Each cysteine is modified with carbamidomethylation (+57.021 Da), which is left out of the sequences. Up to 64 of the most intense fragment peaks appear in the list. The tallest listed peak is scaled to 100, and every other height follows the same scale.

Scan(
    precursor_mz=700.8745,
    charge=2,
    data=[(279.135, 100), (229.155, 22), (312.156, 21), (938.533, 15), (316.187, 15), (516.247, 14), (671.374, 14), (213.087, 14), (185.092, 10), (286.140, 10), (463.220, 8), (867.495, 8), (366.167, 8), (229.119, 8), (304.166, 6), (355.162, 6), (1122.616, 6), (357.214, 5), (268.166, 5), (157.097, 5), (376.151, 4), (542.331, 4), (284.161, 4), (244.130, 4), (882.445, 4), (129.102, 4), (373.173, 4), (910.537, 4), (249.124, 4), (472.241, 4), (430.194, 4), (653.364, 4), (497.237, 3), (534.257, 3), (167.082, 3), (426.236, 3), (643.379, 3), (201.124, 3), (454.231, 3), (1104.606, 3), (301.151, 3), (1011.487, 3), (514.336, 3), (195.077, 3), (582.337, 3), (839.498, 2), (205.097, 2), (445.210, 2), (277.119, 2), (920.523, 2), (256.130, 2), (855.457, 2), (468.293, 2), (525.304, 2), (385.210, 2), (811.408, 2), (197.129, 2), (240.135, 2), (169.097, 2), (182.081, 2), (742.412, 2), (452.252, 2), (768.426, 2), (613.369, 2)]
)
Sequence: KLSNVEPVAPSPY
Estimated probability: 0.99
Mods: none | Elemental formula: C64H101N15O20 | Mass error: -0.2 ppm | Intensity explained: 61% | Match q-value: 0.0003 | From protein: CCHC-type domain-containing protein (egc-2, Q18244) | Protein's organism: Caenorhabditis elegans | Observed mass: 1399.734 Da
Peak assignments: y2 279.14, b9 938.53, y5-H2O 516.25, b6 671.37, int. PS 185.09, y4 463.22, b8 867.50, y3 366.17, int. VE 229.12, b11 1122.62, int. PVA 268.17, int. PS-CO 157.10, b5 542.33, a9 910.54, int. SNVE 430.19, b6-H2O 653.36, y5 534.26, int. PS-H2O 167.08, b4-NH3 426.24, a6 643.38, int. LS 201.12, b11-H2O 1104.61, int. SNV 301.15, a5 514.34, a8 839.50, y4-H2O 445.21, b9-H2O 920.52, int. APS 256.13, b5-NH3 525.30, int. PV 197.13, int. AP 169.10, y1 182.08, int. PVAPS 452.25, b7 768.43

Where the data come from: Organism of origin: Caenorhabditis elegans. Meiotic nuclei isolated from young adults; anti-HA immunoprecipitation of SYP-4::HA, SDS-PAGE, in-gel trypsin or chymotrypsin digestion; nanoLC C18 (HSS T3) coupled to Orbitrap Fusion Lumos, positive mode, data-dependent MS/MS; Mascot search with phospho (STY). Experimental condition: strain: syp-4::ha(ie29); gfp::cosa-1(meIs8); genotype: HA-tagged SYP-4, GFP-tagged COSA-1; material: meiotic nuclei from germline; time: young adult (48 hours after L1); medium: peptone-enriched nematode growth medium with E. coli OP50; treatment: bait: anti-HA antibody (SYP-4::HA); extract: anti-HA immunoprecipitation, in-gel digestion. Proteolysis: chymotrypsin.